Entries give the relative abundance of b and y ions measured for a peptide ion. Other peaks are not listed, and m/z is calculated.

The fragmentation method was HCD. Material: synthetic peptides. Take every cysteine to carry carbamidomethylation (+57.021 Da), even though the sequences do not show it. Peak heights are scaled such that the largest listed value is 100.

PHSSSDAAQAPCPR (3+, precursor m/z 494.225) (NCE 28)
175.119 3 y1+
235.119 7 b2+
265.131 41 y4++
272.172 4 y2+
300.650 8 y5++
341.643 14 b7++
364.679 4 y6++
377.162 27 b8++
432.202 6 y3+
441.191 19 b9++
476.710 6 b10++
529.255 100 y4+
580.262 4 y11++
600.292 35 y5+
611.242 12 b6+
682.279 41 b7+
728.351 19 y6+
753.316 28 b8+
881.375 10 b9+
952.412 7 b10+

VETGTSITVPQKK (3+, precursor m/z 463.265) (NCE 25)
147.113 12 y1+
229.118 38 b2+
250.663 5 y4++
275.208 6 y2+
450.779 5 y8++
500.319 42 y4+
529.814 16 y10++
575.267 3 b6+
580.338 100 y11++
599.388 7 y5+
644.859 41 y12++
700.435 23 y6+
813.519 6 y7+
900.551 5 y8+

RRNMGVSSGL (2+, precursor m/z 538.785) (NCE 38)
132.102 62 y1+
189.123 100 y2+
276.155 28 y3+
308.161 27 b5++
313.210 10 b2+
357.695 21 b6++
363.187 11 y4+
401.211 25 b7++
444.727 21 b8++
473.238 46 b9++
615.314 8 b5+
714.383 10 b6+
801.415 6 b7+
920.462 7 y9+
945.468 6 b9+